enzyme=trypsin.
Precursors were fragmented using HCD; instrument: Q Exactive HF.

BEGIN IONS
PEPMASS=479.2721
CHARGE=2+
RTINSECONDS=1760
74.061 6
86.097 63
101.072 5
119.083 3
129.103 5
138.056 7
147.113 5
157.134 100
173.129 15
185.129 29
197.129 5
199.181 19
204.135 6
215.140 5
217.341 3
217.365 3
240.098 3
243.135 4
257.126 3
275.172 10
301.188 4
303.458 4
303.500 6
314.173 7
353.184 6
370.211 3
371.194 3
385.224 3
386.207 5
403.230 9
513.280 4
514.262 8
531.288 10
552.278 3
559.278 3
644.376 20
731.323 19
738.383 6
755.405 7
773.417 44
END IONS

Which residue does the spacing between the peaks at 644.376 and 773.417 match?
Measured gap 129.041 versus residue mass 129.043: a match to glutamate (E).

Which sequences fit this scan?
AIELQQAGK
Estimated confidence: 99%

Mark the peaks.
a2 157.134; imm. L/I 86.097; y7 773.417; b2 185.129; y6 644.376; y3 275.172; y5 531.288; y4 403.230; y5-17 514.262; y7-18 755.405; b3 314.173; y2 204.135; internal-ELQ-18 353.184; imm. Q 101.072; internal-IE-28 215.140; y4-17 386.207; y1-18 129.103; y1 147.113; internal-IE 243.135; internal-LQQ 370.211; internal-ELQ 371.194; internal-QQ 257.126; y4-18 385.224